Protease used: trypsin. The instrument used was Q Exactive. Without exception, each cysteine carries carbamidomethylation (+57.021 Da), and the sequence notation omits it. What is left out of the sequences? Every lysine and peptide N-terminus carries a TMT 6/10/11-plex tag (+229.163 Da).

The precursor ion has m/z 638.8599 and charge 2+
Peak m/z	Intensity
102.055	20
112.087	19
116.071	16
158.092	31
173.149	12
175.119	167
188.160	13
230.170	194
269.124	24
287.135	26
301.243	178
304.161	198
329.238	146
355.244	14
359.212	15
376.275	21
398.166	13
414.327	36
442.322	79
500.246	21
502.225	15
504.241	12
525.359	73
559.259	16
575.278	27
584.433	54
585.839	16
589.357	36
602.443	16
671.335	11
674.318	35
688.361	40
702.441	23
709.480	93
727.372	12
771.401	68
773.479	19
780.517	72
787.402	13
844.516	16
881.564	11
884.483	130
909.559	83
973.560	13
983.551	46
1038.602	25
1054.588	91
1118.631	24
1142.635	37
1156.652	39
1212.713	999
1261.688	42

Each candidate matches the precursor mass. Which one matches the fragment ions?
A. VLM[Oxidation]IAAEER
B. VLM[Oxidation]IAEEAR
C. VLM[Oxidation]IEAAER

(A)
Ion matches (b and y): 12 for A, 9 for B and 9 for C.

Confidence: secure, 99%
Explained peaks: 304.16 is y(2), 230.17 is tag ion, 301.24 is a(1), 175.12 is y(1), 329.24 is b(1), 884.48 is y(8)-64, 709.48 is b(5)-64, 909.56 is b(7)-64, 442.32 is b(2), 525.36 is b(3)-64, 780.52 is b(6)-64, 771.40 is y(7)-64, 688.36 is y(6), 414.33 is a(2), 589.36 is b(3), 158.09 is y(1)-17, 575.28 is y(5), 287.14 is y(2)-17, 1038.60 is b(8)-64, 702.44 is b(4), 102.06 is E immonium, 773.48 is b(5), 112.09 is R-17 immonium, 844.52 is b(6), 973.56 is b(7), 504.24 is y(4), 671.34 is y(6)-17